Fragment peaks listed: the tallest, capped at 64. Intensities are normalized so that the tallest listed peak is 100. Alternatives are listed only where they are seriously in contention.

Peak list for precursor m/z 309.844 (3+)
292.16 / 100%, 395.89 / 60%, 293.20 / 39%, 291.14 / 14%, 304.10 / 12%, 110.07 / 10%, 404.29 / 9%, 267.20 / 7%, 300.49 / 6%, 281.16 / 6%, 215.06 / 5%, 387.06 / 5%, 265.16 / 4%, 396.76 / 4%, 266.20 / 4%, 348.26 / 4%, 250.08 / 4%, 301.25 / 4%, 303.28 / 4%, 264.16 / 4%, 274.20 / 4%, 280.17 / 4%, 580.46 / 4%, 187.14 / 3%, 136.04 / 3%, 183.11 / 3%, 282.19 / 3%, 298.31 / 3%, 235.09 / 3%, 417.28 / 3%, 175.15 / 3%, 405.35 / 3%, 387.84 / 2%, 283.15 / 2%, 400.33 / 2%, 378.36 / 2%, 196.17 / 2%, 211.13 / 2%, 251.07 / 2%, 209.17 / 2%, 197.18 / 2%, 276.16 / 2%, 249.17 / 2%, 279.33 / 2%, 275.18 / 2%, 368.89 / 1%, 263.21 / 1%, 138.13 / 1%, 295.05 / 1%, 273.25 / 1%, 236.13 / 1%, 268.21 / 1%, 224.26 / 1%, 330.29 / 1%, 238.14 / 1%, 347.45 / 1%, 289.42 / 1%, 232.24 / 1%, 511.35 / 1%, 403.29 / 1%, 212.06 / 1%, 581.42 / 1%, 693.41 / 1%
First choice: HPLYNKR
Probability: 0.99
PTMs: none; Matched intensity: 31%; Bonds covered: 6 of 6; Species: Clostridioides difficile; Residues the ladder does not order: none
Peaks accounted for:
- y1+, 175.15
- y2+, 303.28
- y3+, 417.28
- y4+, 580.46
- y4++, 291.14
- y6++, 395.89
- b2+, 235.09
- b3+, 348.26
- y3-NH3+, 400.33
- p-H2O+++, 304.10
- Imm-H, 110.07
- Imm-Y, 136.04
- y4+ isotope, 581.42

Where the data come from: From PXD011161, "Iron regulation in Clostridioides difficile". This sample is of Clostridioides difficile 050-P50-2011 origin. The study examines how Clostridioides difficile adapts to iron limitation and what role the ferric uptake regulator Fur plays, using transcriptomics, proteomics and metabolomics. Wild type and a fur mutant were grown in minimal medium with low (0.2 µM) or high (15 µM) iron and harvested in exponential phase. Conditions of this sample: material: cells (cytoplasmic proteome); genotype: wild type; treatment: low iron; dose: 0.2 µM iron; time: exponential growth phase; medium: Clostridium difficile minimal medium (CDMM). The peptides result from digestion with trypsin. MS/MS on LTQ Orbitrap Elite, fragmentation by CID. Fragment masses are of low resolution, good to about 0.5 m/z.